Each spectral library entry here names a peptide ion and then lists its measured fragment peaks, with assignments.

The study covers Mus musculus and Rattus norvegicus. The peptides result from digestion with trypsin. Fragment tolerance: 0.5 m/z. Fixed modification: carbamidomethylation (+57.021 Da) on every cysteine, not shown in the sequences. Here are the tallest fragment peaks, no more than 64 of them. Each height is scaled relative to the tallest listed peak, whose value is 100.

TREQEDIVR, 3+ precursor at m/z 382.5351
[
m/z 502.4 I 100 "y4",
m/z 274.2 I 96 "y2",
m/z 387.3 I 55 "y3",
m/z 537.3 I 48,
m/z 515.3 I 47 "b4",
m/z 258.1 I 47 "b4 2+ or b2",
m/z 175.1 I 39 "y1",
m/z 322.6 I 30 "b5 2+",
m/z 470.4 I 27,
m/z 313.9 I 26,
m/z 433.2 I 25,
m/z 475.3 I 24,
m/z 507.1 I 22,
m/z 342.3 I 22,
m/z 241.2 I 22 "b2-NH3",
m/z 503.3 I 19 "y4 13C",
m/z 227.1 I 18,
m/z 337.6 I 17,
m/z 306.2 I 17,
m/z 199.1 I 17,
m/z 304.3 I 16,
m/z 436.7 I 16,
m/z 129.0 I 16,
m/z 759.4 I 15 "b6 or y6",
m/z 338.4 I 14,
m/z 308.7 I 14,
m/z 353.4 I 14,
m/z 487.4 I 14,
m/z 631.3 I 13 "y5",
m/z 240.1 I 13,
m/z 251.7 I 13 "y4 2+",
m/z 644.4 I 13 "b5",
m/z 305.1 I 12,
m/z 422.4 I 12,
m/z 418.4 I 12,
m/z 225.1 I 11,
m/z 471.4 I 11,
m/z 355.5 I 11,
m/z 352.0 I 11,
m/z 331.5 I 10,
m/z 350.8 I 10,
m/z 434.3 I 10,
m/z 244.1 I 10,
m/z 742.3 I 9,
m/z 575.4 I 9,
m/z 508.0 I 9,
m/z 440.3 I 9,
m/z 724.5 I 9,
m/z 404.2 I 9,
m/z 272.3 I 9,
m/z 329.2 I 9,
m/z 498.5 I 9,
m/z 463.5 I 9,
m/z 414.3 I 9,
m/z 321.4 I 8,
m/z 613.4 I 8,
m/z 561.4 I 8,
m/z 583.4 I 8,
m/z 555.4 I 8,
m/z 316.4 I 8 "y5 2+",
m/z 245.0 I 8,
m/z 312.5 I 8,
m/z 560.5 I 8,
m/z 476.4 I 8
]
Certainty: 0.99